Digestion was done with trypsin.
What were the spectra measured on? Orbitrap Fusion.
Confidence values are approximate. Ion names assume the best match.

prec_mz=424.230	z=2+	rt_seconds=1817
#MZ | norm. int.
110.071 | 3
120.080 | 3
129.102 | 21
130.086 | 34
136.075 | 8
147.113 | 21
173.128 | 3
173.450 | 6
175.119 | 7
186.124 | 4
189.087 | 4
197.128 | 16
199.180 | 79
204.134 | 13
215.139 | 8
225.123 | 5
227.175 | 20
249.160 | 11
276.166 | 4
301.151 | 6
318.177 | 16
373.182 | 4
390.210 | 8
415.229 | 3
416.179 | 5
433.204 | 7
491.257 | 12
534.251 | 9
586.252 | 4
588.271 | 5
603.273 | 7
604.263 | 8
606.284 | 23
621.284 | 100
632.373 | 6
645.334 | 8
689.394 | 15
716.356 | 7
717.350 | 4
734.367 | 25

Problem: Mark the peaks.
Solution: 147.113 is y1; 204.134 is y2; 318.177 is y3; 433.204 is y4; 534.251 is y5; 621.284 is y6; 734.367 is y7; 227.175 is b2; 129.102 is y1-H2O; 130.086 is y1-NH3; 186.124 is y2-H2O; 301.151 is y3-NH3; 416.179 is y4-NH3; 603.273 is y6-H2O; 604.263 is y6-NH3; 716.356 is y7-H2O; 199.180 is a2; 415.229 is prec-H2O^2+; 189.087 is internal ST

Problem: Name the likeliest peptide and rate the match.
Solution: ILSTDNGK [0.99]

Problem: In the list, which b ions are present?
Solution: b2.

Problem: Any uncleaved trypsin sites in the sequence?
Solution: The peptide contains none.

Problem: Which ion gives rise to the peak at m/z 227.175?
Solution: Ion b2 is the peak at m/z 227.175: the first 2 residues (IL), charge 1+.